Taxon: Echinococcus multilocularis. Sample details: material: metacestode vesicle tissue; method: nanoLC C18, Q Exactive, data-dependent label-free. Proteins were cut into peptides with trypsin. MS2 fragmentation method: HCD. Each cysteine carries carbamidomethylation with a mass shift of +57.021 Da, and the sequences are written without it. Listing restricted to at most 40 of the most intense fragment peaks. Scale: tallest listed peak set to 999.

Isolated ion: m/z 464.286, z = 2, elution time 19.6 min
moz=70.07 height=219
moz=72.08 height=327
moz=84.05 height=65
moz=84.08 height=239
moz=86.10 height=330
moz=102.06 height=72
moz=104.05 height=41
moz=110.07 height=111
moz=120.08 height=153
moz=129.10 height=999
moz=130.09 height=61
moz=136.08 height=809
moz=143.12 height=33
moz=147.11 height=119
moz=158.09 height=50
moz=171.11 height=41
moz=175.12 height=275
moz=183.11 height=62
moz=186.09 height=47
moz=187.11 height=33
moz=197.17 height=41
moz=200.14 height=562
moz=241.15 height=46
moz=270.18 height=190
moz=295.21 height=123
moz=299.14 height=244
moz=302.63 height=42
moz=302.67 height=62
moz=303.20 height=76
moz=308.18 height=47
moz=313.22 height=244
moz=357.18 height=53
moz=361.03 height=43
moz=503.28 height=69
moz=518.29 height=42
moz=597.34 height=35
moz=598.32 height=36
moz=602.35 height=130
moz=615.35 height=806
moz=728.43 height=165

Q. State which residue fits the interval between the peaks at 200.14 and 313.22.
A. Taking the difference yields 113.08, in agreement with leucine or isoleucine (L/I), residue mass 113.08.

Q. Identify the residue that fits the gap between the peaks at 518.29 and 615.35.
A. The two peaks differ by 97.06; this matches proline (P), residue mass 97.05.

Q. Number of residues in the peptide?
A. The peptide is 8 residues long.

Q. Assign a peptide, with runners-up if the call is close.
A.
1. AKIPTLER: 0.99

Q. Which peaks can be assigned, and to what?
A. 70.07 = immonium P, 84.05 = immonium E-H2O, 84.08 = immonium K-NH3, 86.10 = immonium L/I, 102.06 = immonium E, 158.09 = y1-NH3, 175.12 = y1, 183.11 = b2-NH3, 200.14 = b2, 295.21 = b3-H2O, 308.18 = y5++, 313.22 = b3, 518.29 = y4, 597.34 = y5-H2O, 598.32 = y5-NH3, 615.35 = y5, 728.43 = y6

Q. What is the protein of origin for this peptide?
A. Sorting nexin 2 (EmuJ_000828200, A0A068Y7D1), residues 304 to 311.